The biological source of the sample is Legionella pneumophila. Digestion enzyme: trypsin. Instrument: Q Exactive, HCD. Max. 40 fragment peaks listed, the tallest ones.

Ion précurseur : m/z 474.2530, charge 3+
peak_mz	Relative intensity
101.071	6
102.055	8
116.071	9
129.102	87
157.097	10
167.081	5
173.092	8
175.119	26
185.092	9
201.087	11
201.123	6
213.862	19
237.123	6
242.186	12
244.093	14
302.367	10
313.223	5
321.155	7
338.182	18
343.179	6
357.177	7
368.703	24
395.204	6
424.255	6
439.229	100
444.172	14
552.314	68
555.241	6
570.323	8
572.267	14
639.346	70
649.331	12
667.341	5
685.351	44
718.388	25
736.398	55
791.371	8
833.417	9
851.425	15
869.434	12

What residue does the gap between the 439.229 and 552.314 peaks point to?
The residue matching the gap of 113.085 is leucine or isoleucine (L/I), residue mass 113.084.

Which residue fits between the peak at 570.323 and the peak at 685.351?
The residue matching the gap of 115.028 is aspartate (D), residue mass 115.027.

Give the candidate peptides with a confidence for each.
{"LKAEQDPSITYR": "firm, 98%"}

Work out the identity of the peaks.
y3 = 439.229 | y5 = 639.346 | y4 = 552.314 | y6 = 736.398 | b6 = 685.351 | y1 = 175.119 | y6-H2O = 718.388 | y6 2+ = 368.703 | y2 = 338.182 | y7 = 851.425 | internal QD = 244.093 | internal AEQD = 444.172 | b8 = 869.434 | b2 = 242.186 | internal AE = 201.087 | internal PS-CO = 157.097 | y7-H2O = 833.417 | internal PS = 185.092 | internal AE-CO = 173.092 | b5 = 570.323 | immonium E = 102.055 | y2-NH3 = 321.155 | immonium Q = 101.071 | b4-H2O = 424.255 | b6 2+ = 343.179 | internal SI = 201.123 | b3 = 313.223 | internal PS-H2O = 167.081 | b6-H2O = 667.341

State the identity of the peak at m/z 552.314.
What appears at m/z 552.314 is y4, namely the last 4 residues (ITYR), charge 1+.

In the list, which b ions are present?
b2, b3, b5, b6 and b8.